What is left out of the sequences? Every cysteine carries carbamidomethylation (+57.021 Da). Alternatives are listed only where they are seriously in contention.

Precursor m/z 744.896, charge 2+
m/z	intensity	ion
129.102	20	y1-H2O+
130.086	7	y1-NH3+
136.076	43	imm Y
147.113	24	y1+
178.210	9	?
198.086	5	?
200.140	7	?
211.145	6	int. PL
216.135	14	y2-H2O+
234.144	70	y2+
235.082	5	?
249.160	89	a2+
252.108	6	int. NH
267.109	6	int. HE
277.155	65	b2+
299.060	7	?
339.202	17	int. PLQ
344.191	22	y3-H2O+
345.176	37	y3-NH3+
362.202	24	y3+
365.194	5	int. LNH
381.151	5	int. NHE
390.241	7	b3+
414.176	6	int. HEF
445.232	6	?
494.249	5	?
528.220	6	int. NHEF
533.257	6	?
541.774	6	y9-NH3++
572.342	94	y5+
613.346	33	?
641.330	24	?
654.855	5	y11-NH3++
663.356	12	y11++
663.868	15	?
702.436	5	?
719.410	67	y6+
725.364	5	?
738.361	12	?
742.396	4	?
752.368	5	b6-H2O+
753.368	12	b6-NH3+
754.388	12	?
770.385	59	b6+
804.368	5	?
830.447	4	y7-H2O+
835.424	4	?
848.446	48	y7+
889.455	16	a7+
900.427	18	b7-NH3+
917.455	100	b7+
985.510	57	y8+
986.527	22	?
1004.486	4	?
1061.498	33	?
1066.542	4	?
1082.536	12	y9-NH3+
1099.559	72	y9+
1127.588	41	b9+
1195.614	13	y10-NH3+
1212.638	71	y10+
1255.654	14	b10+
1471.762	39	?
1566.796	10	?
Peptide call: YLLNHEFPLQSK
P(correct): 99%
Other possibilities: -
Modifications: none
Share of listed intensity explained: 81%
Bond coverage: 10 of 11
From protein: Non-lysosomal glucosylceramidase (LOC113497787, A0A7E5VY89)
Residues: 23-34
Organism: Trichoplusia ni
Observed mass: 1487.777 Da
Residues whose order the peaks leave open: P8-L9

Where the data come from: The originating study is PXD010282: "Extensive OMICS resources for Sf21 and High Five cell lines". Species in the dataset: Spodoptera frugiperda and Trichoplusia ni. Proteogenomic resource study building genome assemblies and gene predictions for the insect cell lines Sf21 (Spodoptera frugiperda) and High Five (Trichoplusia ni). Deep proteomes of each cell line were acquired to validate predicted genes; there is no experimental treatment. Recorded for this sample: strain: High Five; material: cells; extract: tryptic peptides, high pH reversed-phase prefractionated; method: MaxQuant Andromeda peak list, HCD FTMS. Proteins were proteolysed with trypsin. The peak lists were processed by MaxQuant, which moves fragments of known charge to their 1+ m/z.